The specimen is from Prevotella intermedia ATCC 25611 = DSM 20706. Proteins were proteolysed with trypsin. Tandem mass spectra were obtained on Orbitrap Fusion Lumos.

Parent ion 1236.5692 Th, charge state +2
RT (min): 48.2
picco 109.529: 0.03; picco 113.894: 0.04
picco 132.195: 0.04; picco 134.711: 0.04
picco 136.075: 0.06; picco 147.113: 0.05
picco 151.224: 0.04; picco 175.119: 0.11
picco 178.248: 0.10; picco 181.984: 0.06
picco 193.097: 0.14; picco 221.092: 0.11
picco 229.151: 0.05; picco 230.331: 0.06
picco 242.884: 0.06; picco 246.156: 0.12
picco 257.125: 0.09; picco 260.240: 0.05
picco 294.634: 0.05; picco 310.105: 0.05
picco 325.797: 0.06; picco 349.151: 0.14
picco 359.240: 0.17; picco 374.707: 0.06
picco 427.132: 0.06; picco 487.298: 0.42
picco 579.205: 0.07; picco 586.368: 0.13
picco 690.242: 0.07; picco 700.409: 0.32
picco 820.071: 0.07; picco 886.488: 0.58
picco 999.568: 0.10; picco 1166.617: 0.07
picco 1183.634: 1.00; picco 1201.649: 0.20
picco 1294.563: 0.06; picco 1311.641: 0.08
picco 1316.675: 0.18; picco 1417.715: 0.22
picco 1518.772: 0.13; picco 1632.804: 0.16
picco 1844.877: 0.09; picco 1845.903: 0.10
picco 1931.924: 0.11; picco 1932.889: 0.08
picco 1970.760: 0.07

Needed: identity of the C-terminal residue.
R, that is, arginine.

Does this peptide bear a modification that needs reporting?
The answer is yes: oxidation on M7 and oxidation on W12.

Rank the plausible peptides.
GYQQSEM(+15.99)NTTDW(+15.99)IWNVQLAR (0.90)

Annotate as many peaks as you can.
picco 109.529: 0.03 [unknown]; picco 113.894: 0.04 [unknown]
picco 132.195: 0.04 [unknown]; picco 134.711: 0.04 [unknown]
picco 136.075: 0.06 [imm(Y)]; picco 147.113: 0.05 [unknown]
picco 151.224: 0.04 [unknown]; picco 175.119: 0.11 [y1]
picco 178.248: 0.10 [unknown]; picco 181.984: 0.06 [unknown]
picco 193.097: 0.14 [a2]; picco 221.092: 0.11 [b2]
picco 229.151: 0.05 [unknown]; picco 230.331: 0.06 [unknown]
picco 242.884: 0.06 [unknown]; picco 246.156: 0.12 [y2]
picco 257.125: 0.09 [QQ internal]; picco 260.240: 0.05 [unknown]
picco 294.634: 0.05 [unknown]; picco 310.105: 0.05 [unknown]
picco 325.797: 0.06 [unknown]; picco 349.151: 0.14 [b3]
picco 359.240: 0.17 [y3]; picco 374.707: 0.06 [unknown]
picco 427.132: 0.06 [unknown]; picco 487.298: 0.42 [y4]
picco 579.205: 0.07 [unknown]; picco 586.368: 0.13 [y5]
picco 690.242: 0.07 [unknown]; picco 700.409: 0.32 [y6]
picco 820.071: 0.07 [unknown]; picco 886.488: 0.58 [y7]
picco 999.568: 0.10 [y8]; picco 1166.617: 0.07 [unknown]
picco 1183.634: 1.00 [unknown]; picco 1201.649: 0.20 [y9]
picco 1294.563: 0.06 [unknown]; picco 1311.641: 0.08 [unknown]
picco 1316.675: 0.18 [y10]; picco 1417.715: 0.22 [y11]
picco 1518.772: 0.13 [y12]; picco 1632.804: 0.16 [y13]
picco 1844.877: 0.09 [unknown]; picco 1845.903: 0.10 [unknown]
picco 1931.924: 0.11 [y16-CH4SO]; picco 1932.889: 0.08 [unknown]
picco 1970.760: 0.07 [unknown]

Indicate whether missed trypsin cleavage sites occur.
None were missed.